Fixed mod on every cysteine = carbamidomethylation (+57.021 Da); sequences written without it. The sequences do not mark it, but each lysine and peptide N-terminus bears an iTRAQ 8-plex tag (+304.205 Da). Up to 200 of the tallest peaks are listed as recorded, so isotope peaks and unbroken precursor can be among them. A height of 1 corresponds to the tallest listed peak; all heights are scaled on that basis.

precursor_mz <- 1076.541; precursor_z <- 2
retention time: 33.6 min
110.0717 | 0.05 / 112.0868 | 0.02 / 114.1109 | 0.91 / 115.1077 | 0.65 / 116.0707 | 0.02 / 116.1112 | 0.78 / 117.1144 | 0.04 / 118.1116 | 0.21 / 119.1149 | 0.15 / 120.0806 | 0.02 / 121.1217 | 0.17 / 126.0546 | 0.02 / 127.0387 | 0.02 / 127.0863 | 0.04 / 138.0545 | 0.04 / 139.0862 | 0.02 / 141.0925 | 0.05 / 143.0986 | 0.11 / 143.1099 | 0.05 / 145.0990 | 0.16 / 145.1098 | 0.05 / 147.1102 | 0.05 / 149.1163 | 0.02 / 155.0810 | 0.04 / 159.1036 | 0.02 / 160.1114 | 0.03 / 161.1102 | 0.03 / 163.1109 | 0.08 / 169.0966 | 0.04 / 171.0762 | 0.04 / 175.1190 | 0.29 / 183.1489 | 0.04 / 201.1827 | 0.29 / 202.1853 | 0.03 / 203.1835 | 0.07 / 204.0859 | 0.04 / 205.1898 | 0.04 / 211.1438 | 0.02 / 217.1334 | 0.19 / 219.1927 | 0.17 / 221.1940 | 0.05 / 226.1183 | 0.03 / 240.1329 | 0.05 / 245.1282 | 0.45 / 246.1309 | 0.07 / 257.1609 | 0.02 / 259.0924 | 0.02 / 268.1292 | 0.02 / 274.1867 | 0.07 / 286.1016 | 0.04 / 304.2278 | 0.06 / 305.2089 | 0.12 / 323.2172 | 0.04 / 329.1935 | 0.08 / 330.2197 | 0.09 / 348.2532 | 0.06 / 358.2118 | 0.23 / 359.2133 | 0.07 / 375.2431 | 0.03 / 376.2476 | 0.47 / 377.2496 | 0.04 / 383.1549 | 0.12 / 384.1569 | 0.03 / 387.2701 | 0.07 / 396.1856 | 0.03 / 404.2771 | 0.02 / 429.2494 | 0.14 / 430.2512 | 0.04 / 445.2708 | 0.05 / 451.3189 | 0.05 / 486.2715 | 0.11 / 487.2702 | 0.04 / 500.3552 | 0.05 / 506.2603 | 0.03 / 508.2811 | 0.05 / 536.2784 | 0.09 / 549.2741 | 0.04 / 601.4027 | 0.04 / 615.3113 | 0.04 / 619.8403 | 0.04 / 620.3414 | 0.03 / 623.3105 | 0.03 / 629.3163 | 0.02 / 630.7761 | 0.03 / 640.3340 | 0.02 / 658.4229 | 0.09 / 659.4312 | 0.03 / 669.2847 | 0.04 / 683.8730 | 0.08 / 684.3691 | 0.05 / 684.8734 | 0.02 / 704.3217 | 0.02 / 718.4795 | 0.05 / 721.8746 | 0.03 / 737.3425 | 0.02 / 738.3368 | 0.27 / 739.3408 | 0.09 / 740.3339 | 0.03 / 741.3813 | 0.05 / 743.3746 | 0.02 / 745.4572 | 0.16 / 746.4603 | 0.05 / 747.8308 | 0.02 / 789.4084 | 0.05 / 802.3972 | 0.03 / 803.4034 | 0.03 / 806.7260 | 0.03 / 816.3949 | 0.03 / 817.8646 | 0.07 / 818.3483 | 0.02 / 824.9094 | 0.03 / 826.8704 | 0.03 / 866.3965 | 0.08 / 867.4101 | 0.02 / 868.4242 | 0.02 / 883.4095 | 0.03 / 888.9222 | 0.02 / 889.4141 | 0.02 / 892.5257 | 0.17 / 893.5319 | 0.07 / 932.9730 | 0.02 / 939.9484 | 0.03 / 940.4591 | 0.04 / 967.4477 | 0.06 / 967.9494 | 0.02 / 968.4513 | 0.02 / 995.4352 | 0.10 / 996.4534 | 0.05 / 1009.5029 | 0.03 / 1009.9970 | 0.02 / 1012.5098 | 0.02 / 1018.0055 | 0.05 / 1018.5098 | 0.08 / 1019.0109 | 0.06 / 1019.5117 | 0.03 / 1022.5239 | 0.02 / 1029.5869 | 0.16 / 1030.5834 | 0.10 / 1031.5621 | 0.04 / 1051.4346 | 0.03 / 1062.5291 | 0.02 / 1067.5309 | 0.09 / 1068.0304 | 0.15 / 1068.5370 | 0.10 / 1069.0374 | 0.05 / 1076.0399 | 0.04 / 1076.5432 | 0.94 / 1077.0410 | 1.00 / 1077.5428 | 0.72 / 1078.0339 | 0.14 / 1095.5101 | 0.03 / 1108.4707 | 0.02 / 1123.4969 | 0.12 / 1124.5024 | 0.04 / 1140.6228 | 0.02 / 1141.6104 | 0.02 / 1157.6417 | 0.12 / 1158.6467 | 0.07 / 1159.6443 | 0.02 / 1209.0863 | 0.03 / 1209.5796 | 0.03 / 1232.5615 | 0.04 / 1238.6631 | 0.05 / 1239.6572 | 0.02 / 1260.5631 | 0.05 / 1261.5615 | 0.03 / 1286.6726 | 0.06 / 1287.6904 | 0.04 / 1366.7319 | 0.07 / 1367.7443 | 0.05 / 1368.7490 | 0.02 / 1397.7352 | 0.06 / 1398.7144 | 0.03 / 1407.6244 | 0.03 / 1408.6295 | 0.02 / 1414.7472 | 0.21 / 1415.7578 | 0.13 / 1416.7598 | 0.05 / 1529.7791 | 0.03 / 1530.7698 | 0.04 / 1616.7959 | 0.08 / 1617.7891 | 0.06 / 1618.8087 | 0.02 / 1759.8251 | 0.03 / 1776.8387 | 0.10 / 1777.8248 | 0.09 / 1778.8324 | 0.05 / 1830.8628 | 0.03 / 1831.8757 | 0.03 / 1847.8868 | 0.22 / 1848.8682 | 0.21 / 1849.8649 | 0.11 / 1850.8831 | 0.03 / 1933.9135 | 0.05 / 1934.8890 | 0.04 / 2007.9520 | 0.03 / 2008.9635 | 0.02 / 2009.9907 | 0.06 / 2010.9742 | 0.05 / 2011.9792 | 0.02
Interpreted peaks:
m/z 110.0717: immonium H
m/z 112.0868: immonium R-NH3
m/z 114.1109: reporter
m/z 115.1077: reporter
m/z 116.1112: reporter
m/z 117.1144: reporter
m/z 118.1116: reporter
m/z 119.1149: reporter
m/z 121.1217: reporter
m/z 175.1190: y1
m/z 257.1609: y2-NH3
m/z 274.1867: y2
m/z 348.2532: a1
m/z 376.2476: b1
m/z 377.2496: b1+i
m/z 387.2701: y3
m/z 500.3552: y4
m/z 508.2811: a2
m/z 536.2784: b2
m/z 601.4027: y5
m/z 623.3105: b3
m/z 630.7761: b8^2
m/z 658.4229: y6
m/z 659.4312: y6+i
m/z 704.3217: b9^2
m/z 738.3368: b4
m/z 739.3408: b4+i
m/z 745.4572: y7
m/z 746.4603: y7+i
m/z 747.8308: b10^2
m/z 817.8646: b12-H2O^2
m/z 818.3483: b12-NH3^2
m/z 826.8704: b12^2
m/z 866.3965: b5
m/z 883.4095: b13^2
m/z 888.9222: y15^2
m/z 892.5257: y8
m/z 893.5319: y8+i
m/z 939.9484: b14^2
m/z 967.4477: a6
m/z 968.4513: a6+i
m/z 995.4352: b6
m/z 1029.5869: y9
m/z 1030.5834: y9+i
m/z 1067.5309: precursor-H2O^2
m/z 1068.0304: precursor-NH3^2
m/z 1068.5370: precursor-NH3^2+i
m/z 1069.0374: precursor-NH3^2+2i
m/z 1076.5432: precursor^2
m/z 1077.0410: precursor^2+i
m/z 1077.5428: precursor^2+2i
m/z 1123.4969: b7
m/z 1124.5024: b7+i
m/z 1140.6228: y10-NH3
m/z 1157.6417: y10
m/z 1158.6467: y10+i
m/z 1159.6443: y10+2i
m/z 1232.5615: a8
m/z 1260.5631: b8
m/z 1261.5615: b8+i
m/z 1286.6726: y11
m/z 1407.6244: b9
m/z 1408.6295: b9+i
m/z 1414.7472: y12
m/z 1415.7578: y12+i
m/z 1416.7598: y12+2i
m/z 1529.7791: y13
m/z 1530.7698: y13+i
m/z 1616.7959: y14
m/z 1617.7891: y14+i
m/z 1759.8251: y15-NH3
m/z 1776.8387: y15
Sequence: ACSDQEQHFSGTLIVR - high
Formula: C84[13C]7H146N27[15N]O30S
Calculated monoisotopic mass: 2151.0686 Da
Bonds covered: 15 of 15
Protein match: Collagen IV NC1 domain-containing protein (C7M84_013054, A0A3R7QIQ8)
Protein positions: 276-291
Taxon: Penaeus vannamei
Neutral mass: 2151.067 Da
Order not fixed by the main ion series: none

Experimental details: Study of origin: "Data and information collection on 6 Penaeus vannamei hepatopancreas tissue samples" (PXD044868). Derived from Penaeus vannamei. Experimental condition: material: hepatopancreas; treatment: white spot syndrome virus infection; time: 12 h post infection. Digest: trypsin. The instrument used was Q Exactive HF.